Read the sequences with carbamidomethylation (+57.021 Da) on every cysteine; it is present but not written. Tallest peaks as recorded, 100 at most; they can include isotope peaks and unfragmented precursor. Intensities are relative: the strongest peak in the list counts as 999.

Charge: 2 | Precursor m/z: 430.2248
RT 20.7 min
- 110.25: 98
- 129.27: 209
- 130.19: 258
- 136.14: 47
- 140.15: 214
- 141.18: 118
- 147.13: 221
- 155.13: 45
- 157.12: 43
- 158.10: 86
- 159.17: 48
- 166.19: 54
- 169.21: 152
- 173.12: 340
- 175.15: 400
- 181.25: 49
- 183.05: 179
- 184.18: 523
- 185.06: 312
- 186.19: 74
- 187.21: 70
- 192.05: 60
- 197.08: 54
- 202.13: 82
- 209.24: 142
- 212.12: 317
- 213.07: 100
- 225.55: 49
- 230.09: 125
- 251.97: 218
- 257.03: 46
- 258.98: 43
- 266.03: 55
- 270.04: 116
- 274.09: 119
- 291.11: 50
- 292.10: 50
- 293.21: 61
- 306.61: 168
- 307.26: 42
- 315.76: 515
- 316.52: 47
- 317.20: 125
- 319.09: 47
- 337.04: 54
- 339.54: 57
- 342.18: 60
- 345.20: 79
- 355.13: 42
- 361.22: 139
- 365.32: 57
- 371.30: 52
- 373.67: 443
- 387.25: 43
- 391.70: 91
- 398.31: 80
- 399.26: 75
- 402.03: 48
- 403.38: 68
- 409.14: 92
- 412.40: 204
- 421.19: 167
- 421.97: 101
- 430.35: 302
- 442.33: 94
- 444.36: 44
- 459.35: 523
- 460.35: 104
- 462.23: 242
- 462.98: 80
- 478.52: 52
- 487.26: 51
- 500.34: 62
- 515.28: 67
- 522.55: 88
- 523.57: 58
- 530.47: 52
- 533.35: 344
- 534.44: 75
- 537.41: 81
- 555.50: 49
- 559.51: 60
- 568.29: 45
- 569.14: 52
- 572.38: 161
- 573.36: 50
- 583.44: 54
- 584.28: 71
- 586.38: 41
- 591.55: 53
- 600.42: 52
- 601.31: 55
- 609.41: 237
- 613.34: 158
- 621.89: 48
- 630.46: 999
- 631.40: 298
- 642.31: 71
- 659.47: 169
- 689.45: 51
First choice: QTPATWR
Reliability: 99%
Close rivals: none
PTMs: none
Elemental formula: C38H58N12O11
Matched intensity: 31%
Bond coverage: 5 of 6
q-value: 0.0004
Observed mass: 858.435 Da
Stretches of unproven order: Q1-T2
Marked peaks:
y1-NH3 158.10
y1 175.15
a2 202.13
b2-H2O 212.12
b2 230.09
y5++ 315.76
y2 361.22
b4 398.31
parent-H2O++ 421.19
y3 462.23
y4-H2O 515.28
y4 533.35
y4 iso1 534.44
y5-NH3 613.34
y5 630.46
y5 iso1 631.40

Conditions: The origin of the sample is Methylorubrum extorquens PA1. Proteins were cut into peptides with trypsin. Peptides were fragmented with HCD and the spectra were recorded on Orbitrap Fusion. Expect fragment mass errors of up to 0.5 m/z.